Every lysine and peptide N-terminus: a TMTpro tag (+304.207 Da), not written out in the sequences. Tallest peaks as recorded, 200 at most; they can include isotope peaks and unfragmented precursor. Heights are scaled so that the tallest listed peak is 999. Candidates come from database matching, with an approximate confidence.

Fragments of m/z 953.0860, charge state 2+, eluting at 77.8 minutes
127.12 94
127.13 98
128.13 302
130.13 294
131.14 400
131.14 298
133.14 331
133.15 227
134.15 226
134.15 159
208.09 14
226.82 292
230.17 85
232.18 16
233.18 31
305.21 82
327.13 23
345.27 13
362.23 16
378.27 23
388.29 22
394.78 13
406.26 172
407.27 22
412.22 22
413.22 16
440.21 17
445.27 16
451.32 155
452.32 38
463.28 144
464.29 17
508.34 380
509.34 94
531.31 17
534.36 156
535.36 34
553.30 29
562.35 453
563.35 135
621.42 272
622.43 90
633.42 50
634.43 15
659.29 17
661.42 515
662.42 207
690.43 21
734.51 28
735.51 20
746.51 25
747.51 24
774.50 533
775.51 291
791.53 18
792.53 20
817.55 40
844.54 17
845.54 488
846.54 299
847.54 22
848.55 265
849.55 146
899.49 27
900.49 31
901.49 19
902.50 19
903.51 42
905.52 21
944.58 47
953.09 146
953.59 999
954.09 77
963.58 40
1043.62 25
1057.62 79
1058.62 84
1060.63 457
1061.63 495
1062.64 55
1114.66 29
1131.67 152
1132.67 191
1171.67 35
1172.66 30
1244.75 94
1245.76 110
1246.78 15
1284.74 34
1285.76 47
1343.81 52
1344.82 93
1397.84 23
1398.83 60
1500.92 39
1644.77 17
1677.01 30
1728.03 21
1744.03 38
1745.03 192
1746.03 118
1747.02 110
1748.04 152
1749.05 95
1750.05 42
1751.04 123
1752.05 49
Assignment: TGVVLAPDGGILGK, 99%
Calculated mass: 1904.1592 Da; Precursor error: -0.9 ppm; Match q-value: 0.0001; Observed mass: 1904.157 Da; Residues the ladder does not order: none
Labelled peaks: 127.12 -> reporter, 127.13 -> reporter, 128.13 -> reporter, 130.13 -> reporter, 131.14 -> reporter, 131.14 -> reporter, 133.14 -> reporter, 133.15 -> reporter, 134.15 -> reporter, 134.15 -> reporter, 305.21 -> intact tag, 327.13 -> internal PDGG, 378.27 -> a1, 406.26 -> b1, 407.27 -> b1 isotope, 440.21 -> internal PDGGI, 445.27 -> b2-H2O, 451.32 -> y1, 452.32 -> y1 isotope, 463.28 -> b2, 464.29 -> b2 isotope, 508.34 -> y2, 509.34 -> y2 isotope, 534.36 -> a3, 535.36 -> a3 isotope, 553.30 -> internal PDGGIL, 562.35 -> b3, 563.35 -> b3 isotope, 621.42 -> y3, 622.43 -> y3 isotope, 633.42 -> a4, 634.43 -> a4 isotope, 661.42 -> b4, 662.42 -> b4 isotope, 734.51 -> y4, 735.51 -> y4 isotope, 746.51 -> a5, 747.51 -> a5 isotope, 774.50 -> b5, 775.51 -> b5 isotope, 791.53 -> y5, 817.55 -> a6, 845.54 -> b6, 846.54 -> b6 isotope, 847.54 -> b6 2nd isotope, 848.55 -> y6, 849.55 -> y6 isotope, 944.58 -> p-NH3++, 953.09 -> p++, 963.58 -> y7, 1057.62 -> b8, 1058.62 -> b8 isotope, 1060.63 -> y8, 1061.63 -> y8 isotope, 1062.64 -> y8 2nd isotope, 1131.67 -> y9, 1132.67 -> y9 isotope, 1171.67 -> b10, 1172.66 -> b10 isotope, 1244.75 -> y10, 1245.76 -> y10 isotope, 1284.74 -> b11, 1285.76 -> b11 isotope, 1343.81 -> y11, 1397.84 -> b12

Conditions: Proteins were cut into peptides with trypsin. For these measurements the instrument was Orbitrap Fusion Lumos.